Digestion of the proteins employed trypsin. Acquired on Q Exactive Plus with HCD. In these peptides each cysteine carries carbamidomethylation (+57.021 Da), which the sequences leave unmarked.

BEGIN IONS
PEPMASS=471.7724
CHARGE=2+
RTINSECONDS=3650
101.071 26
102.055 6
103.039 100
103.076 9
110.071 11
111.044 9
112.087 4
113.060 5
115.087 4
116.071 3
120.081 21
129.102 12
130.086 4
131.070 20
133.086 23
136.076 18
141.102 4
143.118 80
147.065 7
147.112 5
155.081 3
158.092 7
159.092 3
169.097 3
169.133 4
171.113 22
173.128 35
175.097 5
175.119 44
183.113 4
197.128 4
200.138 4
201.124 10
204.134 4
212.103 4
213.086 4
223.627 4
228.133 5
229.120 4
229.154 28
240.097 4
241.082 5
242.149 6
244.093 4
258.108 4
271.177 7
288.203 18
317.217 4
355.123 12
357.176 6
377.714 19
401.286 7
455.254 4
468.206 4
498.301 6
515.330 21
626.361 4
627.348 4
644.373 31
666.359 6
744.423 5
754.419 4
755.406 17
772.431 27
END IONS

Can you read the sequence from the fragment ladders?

The uncharged mass of the precursor at m/z 471.7724 (2+) is 941.530 Da.

y series from the C-terminal end, starting value H2O + H+ (19.018):
y1 175.119: +156.101 = R
y2 288.203: +113.084 = L/I
y3 401.286: +113.083 = L/I
y4 515.330: +114.044 = N
y5 644.373: +129.043 = E
y6 772.431: +128.058 = Q
Step from the final y ion to the whole peptide (MH+): 170.11 = a gap consistent with A + V, or G + L/I

Reading, N- to C-terminus: (170.11 Da)QENLLR (unresolved stretches are given as masses). L is written for L/I.

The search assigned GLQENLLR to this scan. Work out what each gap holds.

Gap 170.11 -> GL (170.106)
Its calculated mass is 941.529 Da, and the precursor gives 941.530.

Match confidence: 99%
Peak identities: 175.119: y1 | 288.203: y2 | 401.286: y3 | 515.330: y4 | 644.373: y5 | 772.431: y6 | 171.113: b2 | 158.092: y1-17 | 498.301: y4-17 | 626.361: y5-18 | 627.348: y5-17 | 754.419: y6-18 | 755.406: y6-17 | 377.714: y6-18(2+) | 143.118: a2 | 271.177: a3 | 357.176: internal ENL | 101.071: imm Q | 102.055: imm E | 112.087: imm R-17